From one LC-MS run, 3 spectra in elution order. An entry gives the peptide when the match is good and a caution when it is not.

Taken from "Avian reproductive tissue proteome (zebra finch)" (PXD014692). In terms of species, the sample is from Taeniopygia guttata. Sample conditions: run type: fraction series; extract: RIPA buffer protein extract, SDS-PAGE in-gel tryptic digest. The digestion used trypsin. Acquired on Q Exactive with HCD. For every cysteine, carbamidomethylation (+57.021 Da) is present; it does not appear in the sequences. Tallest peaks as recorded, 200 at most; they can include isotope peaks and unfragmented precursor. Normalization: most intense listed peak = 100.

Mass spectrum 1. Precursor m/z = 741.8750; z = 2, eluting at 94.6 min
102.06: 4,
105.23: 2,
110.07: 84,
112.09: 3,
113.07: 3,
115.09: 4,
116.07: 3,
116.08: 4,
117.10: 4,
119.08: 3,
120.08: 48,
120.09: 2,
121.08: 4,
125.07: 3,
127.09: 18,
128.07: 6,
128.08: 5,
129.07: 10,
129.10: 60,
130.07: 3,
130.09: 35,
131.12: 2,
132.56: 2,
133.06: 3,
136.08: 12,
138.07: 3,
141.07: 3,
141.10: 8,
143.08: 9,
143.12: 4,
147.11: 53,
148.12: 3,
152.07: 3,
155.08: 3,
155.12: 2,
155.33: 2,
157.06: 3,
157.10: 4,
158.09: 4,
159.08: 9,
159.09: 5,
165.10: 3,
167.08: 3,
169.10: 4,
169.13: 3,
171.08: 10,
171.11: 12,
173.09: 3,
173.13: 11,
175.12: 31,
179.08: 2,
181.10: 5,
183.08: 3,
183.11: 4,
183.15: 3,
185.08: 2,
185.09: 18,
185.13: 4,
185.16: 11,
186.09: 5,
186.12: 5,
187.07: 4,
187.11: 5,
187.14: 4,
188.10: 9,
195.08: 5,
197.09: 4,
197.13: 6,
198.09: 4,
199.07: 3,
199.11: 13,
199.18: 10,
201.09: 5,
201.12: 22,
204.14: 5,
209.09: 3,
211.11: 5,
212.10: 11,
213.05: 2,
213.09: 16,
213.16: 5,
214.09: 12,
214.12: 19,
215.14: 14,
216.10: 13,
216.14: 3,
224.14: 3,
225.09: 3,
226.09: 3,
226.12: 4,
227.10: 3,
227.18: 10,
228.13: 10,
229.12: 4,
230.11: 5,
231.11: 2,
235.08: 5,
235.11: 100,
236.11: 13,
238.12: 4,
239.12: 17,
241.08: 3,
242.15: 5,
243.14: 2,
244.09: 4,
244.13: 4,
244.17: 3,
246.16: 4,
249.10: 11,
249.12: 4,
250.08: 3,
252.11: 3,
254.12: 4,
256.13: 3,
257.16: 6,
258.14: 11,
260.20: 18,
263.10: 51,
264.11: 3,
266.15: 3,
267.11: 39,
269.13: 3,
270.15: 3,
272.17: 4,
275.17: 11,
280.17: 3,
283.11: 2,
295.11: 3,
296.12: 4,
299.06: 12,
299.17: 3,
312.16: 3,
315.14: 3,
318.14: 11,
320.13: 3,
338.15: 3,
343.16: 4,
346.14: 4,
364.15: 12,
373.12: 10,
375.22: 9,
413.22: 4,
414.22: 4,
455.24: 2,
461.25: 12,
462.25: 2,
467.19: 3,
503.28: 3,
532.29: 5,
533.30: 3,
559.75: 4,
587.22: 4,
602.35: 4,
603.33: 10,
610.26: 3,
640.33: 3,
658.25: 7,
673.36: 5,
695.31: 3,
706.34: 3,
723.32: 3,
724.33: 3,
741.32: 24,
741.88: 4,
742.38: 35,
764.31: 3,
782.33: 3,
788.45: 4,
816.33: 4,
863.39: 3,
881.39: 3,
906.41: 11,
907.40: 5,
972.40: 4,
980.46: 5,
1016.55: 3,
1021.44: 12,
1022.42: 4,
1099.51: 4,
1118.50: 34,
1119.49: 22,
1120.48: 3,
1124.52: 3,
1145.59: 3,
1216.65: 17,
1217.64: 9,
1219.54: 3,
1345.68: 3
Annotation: y1 at 147.11, y2 at 260.20, y3 at 375.22, y4 at 503.28, y5 at 602.35, y7 at 788.45, y9 at 1016.55, y10 at 1145.59, y11 at 1216.65, y12 at 1345.68, b2 at 267.11, b3 at 338.15, b4 at 467.19, b6 at 695.31, b7 at 782.33, b8 at 881.39, b9 at 980.46, y1-H2O at 129.10, y1-NH3 at 130.09, b2-H2O at 249.10, b3-H2O at 320.13, b7-H2O at 764.31, b8-H2O at 863.39, a2 at 239.12, internal VQD at 343.16, E immonium at 102.06, H immonium at 110.07, y1 13C at 148.12
First choice: HEAQ[Deamidated]LDSVVQDLK
Confidence in the match: probable, 90%
Formula: C63H103N17O24
Matched intensity: 25%
From protein: Receptor expression-enhancing protein (REEP5, H0YRZ7)
Position in protein: 148-160
Observed mass: 1481.735 Da
Stretches of unproven order: L5-D6

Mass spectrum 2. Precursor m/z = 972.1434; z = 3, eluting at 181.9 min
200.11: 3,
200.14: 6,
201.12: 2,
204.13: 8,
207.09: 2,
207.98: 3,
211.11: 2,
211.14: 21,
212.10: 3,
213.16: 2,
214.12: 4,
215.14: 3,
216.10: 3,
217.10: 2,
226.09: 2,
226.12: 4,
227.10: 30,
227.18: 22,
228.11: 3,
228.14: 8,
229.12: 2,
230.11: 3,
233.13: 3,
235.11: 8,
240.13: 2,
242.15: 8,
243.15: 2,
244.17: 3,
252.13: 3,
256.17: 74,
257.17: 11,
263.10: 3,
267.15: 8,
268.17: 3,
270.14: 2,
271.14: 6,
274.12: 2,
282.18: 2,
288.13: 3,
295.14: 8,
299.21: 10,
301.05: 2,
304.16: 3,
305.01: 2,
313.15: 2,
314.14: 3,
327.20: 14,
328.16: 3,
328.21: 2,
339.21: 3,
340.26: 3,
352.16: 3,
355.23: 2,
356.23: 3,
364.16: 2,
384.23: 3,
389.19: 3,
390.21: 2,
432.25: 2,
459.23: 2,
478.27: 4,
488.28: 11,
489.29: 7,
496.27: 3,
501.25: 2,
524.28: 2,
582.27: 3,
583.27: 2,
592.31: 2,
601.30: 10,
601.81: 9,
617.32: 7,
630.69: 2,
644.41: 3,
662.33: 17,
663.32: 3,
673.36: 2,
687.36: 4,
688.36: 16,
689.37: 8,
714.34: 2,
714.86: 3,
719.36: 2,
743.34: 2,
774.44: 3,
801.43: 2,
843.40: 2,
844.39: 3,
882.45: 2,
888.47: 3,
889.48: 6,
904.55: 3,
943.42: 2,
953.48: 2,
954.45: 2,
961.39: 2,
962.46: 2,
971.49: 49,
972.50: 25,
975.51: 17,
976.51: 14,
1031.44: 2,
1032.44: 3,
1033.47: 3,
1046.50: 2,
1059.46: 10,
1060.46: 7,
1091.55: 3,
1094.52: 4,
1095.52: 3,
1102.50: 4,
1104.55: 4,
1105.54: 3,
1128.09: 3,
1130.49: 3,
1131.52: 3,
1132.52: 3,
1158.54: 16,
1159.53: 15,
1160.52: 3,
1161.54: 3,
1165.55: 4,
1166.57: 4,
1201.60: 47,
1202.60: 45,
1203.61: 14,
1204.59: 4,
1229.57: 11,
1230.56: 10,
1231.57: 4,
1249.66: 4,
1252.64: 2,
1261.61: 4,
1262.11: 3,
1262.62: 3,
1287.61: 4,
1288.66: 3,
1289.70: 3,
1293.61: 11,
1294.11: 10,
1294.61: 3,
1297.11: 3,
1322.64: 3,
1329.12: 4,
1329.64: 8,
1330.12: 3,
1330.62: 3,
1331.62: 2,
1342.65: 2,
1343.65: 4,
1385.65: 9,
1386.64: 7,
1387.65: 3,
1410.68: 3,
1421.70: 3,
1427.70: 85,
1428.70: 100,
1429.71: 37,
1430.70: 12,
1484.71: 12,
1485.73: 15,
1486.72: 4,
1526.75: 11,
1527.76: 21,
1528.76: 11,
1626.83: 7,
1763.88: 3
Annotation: y2 at 304.16, y4 at 488.28, y5 at 617.32, y6 at 688.36, y7 at 801.43, y8 at 888.47, y9 at 975.51, y10 at 1104.55, y11 at 1201.60, y11++ at 601.30, y13 at 1427.70, y13++ at 714.34, y14 at 1526.75, b3 at 256.17, b4 at 327.20, b5 at 384.23, b14 at 1385.65, b15 at 1484.71, y11-H2O++ at 592.31, y13-NH3 at 1410.68, b7-H2O at 524.28, b12-H2O at 1131.52, a4 at 299.21, a5 at 356.23, internal GGT at 216.10, internal LAG at 242.15, internal PES at 314.14, internal DHV at 352.16, b3 13C at 257.17, b4 13C at 328.21, y4 13C at 489.29, y11++ 13C at 601.81, y6 13C at 689.37, y8 13C at 889.48, y9 13C at 976.51, b12-H2O 13C at 1132.52, y11 13C at 1202.60, y11 13C2 at 1203.61, y13 13C at 1428.70, y13 13C2 at 1429.71, y13 13C3 at 1430.70, y14 13C at 1527.76, y14 13C2 at 1528.76
First choice: AALAGGTTM[Oxidation]IMDHVVPEPESSLAEALER as its M+3 isotope
Confidence in the match: uncertain, 60%
Also possible: AALAGGTTMIM[Oxidation]DHVVPEPESSLAEALER as its M+3 isotope - outside chance, 30%
From protein: Dihydropyrimidinase like 3 (DPYSL3, A0A674GBX1)
Position in protein: 182-209
Observed mass: 2913.408 Da (M+3 peak)

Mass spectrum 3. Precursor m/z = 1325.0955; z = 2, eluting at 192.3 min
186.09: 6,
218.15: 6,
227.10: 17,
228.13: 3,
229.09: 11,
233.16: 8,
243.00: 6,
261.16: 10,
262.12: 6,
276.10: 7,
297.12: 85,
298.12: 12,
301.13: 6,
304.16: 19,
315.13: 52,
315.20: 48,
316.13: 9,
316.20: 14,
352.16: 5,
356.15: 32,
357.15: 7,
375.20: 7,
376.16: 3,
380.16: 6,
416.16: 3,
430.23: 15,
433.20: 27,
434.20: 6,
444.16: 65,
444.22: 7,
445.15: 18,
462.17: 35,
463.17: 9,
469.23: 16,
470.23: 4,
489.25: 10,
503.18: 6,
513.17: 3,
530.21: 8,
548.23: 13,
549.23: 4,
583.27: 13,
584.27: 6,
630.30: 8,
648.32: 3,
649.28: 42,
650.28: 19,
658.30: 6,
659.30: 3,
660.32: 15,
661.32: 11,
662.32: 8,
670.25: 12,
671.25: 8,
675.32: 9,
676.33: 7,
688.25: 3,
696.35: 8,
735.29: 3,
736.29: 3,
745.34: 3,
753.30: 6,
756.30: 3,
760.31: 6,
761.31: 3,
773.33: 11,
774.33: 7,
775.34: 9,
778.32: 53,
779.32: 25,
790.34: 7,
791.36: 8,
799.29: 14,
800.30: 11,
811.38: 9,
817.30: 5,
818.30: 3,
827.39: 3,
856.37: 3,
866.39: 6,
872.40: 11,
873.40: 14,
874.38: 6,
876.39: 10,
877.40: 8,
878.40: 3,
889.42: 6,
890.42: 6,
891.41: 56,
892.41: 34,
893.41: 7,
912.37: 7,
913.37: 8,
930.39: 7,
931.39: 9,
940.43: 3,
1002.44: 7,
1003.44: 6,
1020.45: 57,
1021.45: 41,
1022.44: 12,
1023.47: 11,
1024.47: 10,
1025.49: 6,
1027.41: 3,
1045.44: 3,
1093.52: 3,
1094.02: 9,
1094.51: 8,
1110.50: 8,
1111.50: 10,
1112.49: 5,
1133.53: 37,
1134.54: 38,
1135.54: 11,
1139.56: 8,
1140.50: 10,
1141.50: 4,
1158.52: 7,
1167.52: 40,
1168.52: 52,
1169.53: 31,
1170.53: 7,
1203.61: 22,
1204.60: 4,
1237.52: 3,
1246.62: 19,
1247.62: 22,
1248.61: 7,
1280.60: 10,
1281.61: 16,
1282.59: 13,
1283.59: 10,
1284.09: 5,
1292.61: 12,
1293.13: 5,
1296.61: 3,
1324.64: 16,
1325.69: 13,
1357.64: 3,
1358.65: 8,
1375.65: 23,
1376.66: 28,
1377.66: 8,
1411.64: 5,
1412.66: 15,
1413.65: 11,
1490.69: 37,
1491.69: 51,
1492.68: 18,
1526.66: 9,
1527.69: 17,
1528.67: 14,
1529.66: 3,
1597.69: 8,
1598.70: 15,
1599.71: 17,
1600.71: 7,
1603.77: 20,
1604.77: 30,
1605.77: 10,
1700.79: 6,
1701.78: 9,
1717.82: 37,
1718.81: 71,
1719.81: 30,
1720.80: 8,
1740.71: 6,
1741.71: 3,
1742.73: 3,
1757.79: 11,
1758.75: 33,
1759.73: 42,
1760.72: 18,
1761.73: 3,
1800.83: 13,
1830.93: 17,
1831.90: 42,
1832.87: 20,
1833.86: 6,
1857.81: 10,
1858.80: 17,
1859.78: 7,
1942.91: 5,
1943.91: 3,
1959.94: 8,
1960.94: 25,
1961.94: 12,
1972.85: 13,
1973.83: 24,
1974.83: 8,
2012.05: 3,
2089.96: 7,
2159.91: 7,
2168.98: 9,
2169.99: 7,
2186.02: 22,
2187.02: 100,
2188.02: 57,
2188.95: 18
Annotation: y2 at 304.16, y3 at 433.20, y4 at 548.23, y5 at 649.28, y6 at 778.32, y7 at 891.41, y8 at 1020.45, y9 at 1133.53, y10 at 1246.62, y11 at 1375.65, y12 at 1490.69, y13 at 1603.77, y14 at 1718.81, y15 at 1831.90, y16 at 1960.94, y17 at 2089.96, y18 at 2187.02, y18++ at 1094.02, y19++ at 1167.52, b3 at 315.13, b4 at 462.17, b6 at 688.25, b7 at 817.30, b8 at 930.39, b10 at 1158.52, b15 at 1757.79, y6-H2O at 760.31, y7-H2O at 873.40, y7-NH3 at 874.38, y8-H2O at 1002.44, y11-H2O at 1357.64, y11-NH3 at 1358.65, y14-H2O at 1700.79, y14-NH3 at 1701.78, y16-H2O at 1942.91, y18-H2O at 2168.98, y19-CH4SO++ at 1135.54, b3-H2O at 297.12, b4-H2O at 444.16, b6-H2O at 670.25, b7-CH4SO at 753.30, b7-H2O at 799.29, b8-CH4SO at 866.39, b8-H2O at 912.37, b8-NH3 at 913.37, b9-H2O at 1027.41, b10-H2O at 1140.50, internal GQ at 186.09, internal PE at 227.10, internal QM[Oxidation] at 276.10, internal PEE at 356.15, internal PEEL at 469.23, internal M[Oxidation]PEE at 503.18, b3-H2O 13C at 298.12, b3 13C at 316.13, internal PEE 13C at 357.15, y3 13C at 434.20, b4-H2O 13C at 445.15, b4 13C at 463.17, internal PEEL 13C at 470.23, y4 13C at 549.23, y5 13C at 650.28, y6-H2O 13C at 761.31, y6 13C at 779.32, b7-H2O 13C at 800.30, b7 13C at 818.30, y7 13C at 892.41, y7 13C2 at 893.41, y8-H2O 13C at 1003.44, y8 13C at 1021.45, y9 13C at 1134.54, b10-H2O 13C at 1141.50, y10 13C at 1247.62, y10 13C2 at 1248.61, y11 13C at 1376.66, y11 13C2 at 1377.66, y12 13C at 1491.69, y12 13C2 at 1492.68, y13 13C at 1604.77, y13 13C2 at 1605.77, y14 13C at 1719.81, y14 13C2 at 1720.80, y16-H2O 13C at 1943.91, y16 13C at 1961.94, y18-H2O 13C at 2169.99, y18 13C at 2188.02
First choice: EGQM[Oxidation]PEELN[Deamidated]LDELLELETDEER as its M+1 isotope
Confidence in the match: probable, 90%
Formula: C109H174N26O48S
Matched intensity: 60%
Observed mass: 2648.176 Da (M+1 peak)
Stretches of unproven order: E1-Q3, E21-R22